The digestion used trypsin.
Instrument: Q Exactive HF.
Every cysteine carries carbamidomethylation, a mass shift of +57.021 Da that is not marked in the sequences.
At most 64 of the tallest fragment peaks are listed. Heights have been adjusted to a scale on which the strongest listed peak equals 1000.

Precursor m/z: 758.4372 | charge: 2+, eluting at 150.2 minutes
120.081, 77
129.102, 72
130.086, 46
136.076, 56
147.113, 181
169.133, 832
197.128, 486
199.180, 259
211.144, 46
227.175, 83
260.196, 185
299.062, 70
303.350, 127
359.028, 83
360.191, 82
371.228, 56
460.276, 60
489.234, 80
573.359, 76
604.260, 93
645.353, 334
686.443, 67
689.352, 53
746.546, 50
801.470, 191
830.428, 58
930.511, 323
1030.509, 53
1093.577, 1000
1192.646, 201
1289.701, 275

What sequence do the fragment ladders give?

Given a precursor m/z of 758.4372 and a charge of 2+, the neutral mass equals 1514.860 Da.

In the y series, reading runs from the C-terminus and begins at water plus a proton (19.018):
y1 147.113: +128.095 = K
y2 260.196: +113.083 = L/I
y4 460.276: +200.080 = a gap that may be A + E (this step gives no order)
y5 573.359: +113.083 = L/I
y6 686.443: +113.084 = L/I
y7 801.470: +115.027 = D
y8 930.511: +129.041 = E
y9 1093.577: +163.066 = Y
y10 1192.646: +99.069 = V
y11 1289.701: +97.055 = P
Step from the final y ion to the whole peptide (MH+): 226.17 = a mass that would fit L/I + L/I

b-ion ladder, read starting at the N-terminus, from a single proton (1.007):
b2 227.175: +226.168 = a mass that would fit L/I + L/I
b? 830.428: +603.253 = a gap, left open

Reading, N- to C-terminus: [gap 226.168]PVYEDLL[gap 200.080]LK (unresolved stretches are given as masses). L = Leu or Ile.

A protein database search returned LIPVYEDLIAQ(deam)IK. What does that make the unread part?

The gap of 226.168 is LI, calculated 226.168.
The gap of 200.080 is AQ(deam), calculated 200.080.
The whole peptide comes to 1514.860 Da, against 1514.860 measured.

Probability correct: 98%
Ions assigned:
y1 147.113
y2 260.196
y4 460.276
y5 573.359
y6 686.443
y7 801.470
y8 930.511
y9 1093.577
y10 1192.646
y11 1289.701
y11++ 645.353
b2 227.175
b7 830.428
y1-H2O 129.102
y1-NH3 130.086
y3-H2O 371.228
a2 199.180
int PV-CO 169.133
int PV 197.128
int IP 211.144
int PVY 360.191
int PVYE 489.234
int PVYED 604.260
immonium Y 136.076